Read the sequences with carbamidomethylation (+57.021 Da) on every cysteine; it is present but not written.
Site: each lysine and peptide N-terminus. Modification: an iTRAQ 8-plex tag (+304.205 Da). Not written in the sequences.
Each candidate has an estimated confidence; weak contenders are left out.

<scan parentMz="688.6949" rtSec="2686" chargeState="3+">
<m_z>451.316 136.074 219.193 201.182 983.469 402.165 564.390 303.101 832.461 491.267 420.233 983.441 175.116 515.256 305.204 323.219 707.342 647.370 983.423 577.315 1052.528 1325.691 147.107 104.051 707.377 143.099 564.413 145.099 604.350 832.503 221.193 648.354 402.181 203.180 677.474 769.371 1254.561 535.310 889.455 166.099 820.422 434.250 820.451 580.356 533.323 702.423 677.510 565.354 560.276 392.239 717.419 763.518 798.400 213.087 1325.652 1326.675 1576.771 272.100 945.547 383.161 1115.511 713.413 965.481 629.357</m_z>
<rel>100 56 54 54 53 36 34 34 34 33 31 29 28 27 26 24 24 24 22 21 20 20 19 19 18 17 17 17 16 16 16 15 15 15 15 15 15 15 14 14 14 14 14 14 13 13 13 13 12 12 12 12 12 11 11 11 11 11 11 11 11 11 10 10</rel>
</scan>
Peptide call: ADLLDINGQIFAEQGR
Reliability: 0.90
PTMs: only the fixed ones | Chemical formula: C83[13C]7H146N25[15N]O29 | Calculated mass: 2063.0954 Da | Error: -15.8 ppm | Explained intensity: 13% | Residues the ladder does not order: A1-D2, L4-D5, N7-Q9, A12-G15
Ions assigned:
m/z 175.116: y1
m/z 560.276: y5
m/z 707.342: y6
m/z 820.422: y7
m/z 491.267: b2
m/z 604.350: b3
m/z 832.461: b5
m/z 945.547: b6

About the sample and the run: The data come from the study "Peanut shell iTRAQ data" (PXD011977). Species: Arachis hypogaea. Sample conditions: run type: fraction series; material: shell; extract: high-pH reversed-phase peptide fraction; itraq channels: mixed treatment conditions. Digestion enzyme: trypsin. Recorded on TripleTOF 5600.